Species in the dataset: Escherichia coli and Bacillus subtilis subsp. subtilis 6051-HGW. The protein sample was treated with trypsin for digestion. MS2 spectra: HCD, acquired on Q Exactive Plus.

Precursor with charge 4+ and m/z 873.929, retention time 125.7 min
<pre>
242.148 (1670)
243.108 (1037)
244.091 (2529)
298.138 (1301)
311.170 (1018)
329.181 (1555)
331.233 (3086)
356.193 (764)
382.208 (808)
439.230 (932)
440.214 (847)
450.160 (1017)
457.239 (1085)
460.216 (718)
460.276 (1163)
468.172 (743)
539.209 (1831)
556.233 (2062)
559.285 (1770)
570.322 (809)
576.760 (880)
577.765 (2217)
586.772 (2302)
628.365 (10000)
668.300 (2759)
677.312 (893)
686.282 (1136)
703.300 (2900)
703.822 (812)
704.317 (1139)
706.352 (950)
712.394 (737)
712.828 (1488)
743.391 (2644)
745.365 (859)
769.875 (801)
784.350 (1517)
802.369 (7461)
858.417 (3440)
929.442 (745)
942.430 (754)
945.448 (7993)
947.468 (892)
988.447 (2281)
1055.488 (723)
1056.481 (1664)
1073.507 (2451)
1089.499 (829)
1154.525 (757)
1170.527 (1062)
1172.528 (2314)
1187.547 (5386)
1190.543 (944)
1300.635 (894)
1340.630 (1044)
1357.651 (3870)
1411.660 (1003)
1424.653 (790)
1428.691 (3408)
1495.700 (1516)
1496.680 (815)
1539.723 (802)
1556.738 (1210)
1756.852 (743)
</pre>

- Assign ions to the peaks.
  - internal LQ, 242.148
- internal NQ, 243.108
- b2, 244.091
- internal PAE, 298.138
- internal LQS-18, 311.170
- internal LQS, 329.181
- y3, 331.233
- internal LNQ, 356.193
- internal QSLQ, 457.239
- internal PSGAF, 460.216
- y4, 460.276
- b5-17, 468.172
- b6-17, 539.209
- b6, 556.233
- internal PSGAFV, 559.285
- y6, 628.365
- b7-17, 686.282
- b7, 703.300
- y7, 743.391
- y15-18^2, 769.875
- b8, 802.369
- y8, 858.417
- y9, 945.448
- b9, 988.447
- y10-18, 1055.488
- y10-17, 1056.481
- y10, 1073.507
- b10, 1089.499
- y11-17, 1170.527
- b11-18, 1172.528
- y11, 1187.547
- b11, 1190.543
- y12, 1300.635
- y13-17, 1340.630
- y13, 1357.651
- y14-17, 1411.660
- b13, 1424.653
- y14, 1428.691
- y15-17, 1539.723
- y15, 1556.738
- y17, 1756.852

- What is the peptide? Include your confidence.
  QDPSGAFVWTTYAALQSLQAGLNQSDDPAEIAK - secure, 99%

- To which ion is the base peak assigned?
  The m/z 628.365 peak is y6, meaning the last 6 residues (PAEIAK), charge 1+.